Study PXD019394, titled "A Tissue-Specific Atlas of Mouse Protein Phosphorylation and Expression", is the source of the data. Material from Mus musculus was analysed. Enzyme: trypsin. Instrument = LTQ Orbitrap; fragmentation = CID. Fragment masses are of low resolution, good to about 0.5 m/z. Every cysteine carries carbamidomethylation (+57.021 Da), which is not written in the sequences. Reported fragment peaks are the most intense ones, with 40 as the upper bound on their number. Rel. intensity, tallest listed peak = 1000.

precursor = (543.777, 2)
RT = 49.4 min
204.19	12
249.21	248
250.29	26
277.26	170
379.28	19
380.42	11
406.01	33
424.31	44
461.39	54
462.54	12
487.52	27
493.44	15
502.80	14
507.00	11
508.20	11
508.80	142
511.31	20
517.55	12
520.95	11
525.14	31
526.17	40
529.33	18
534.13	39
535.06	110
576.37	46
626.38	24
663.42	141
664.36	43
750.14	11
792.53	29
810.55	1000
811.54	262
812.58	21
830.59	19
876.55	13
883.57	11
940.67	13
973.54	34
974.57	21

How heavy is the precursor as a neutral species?
(m/z − 1.00728) × 2 = 1085.539 Da.

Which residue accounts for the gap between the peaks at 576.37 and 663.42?
Subtraction gives 87.05, which matches the residue mass of serine (S) (87.03).

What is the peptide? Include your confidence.
LYFSDGSLGK
Probability correct: 99%

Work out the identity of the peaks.
204.19 -> y_2; 461.39 -> y_5; 576.37 -> y_6; 663.42 -> y_7; 810.55 -> y_8; 406.01 -> y_8^2; 973.54 -> y_9; 487.52 -> y_9^2; 277.26 -> b_2; 424.31 -> b_3; 626.38 -> b_5; 792.53 -> y_8-H2O; 249.21 -> a_2; 535.06 -> precursor-H2O^2; 462.54 -> y_5 13C; 664.36 -> y_7 13C; 811.54 -> y_8 13C; 974.57 -> y_9 13C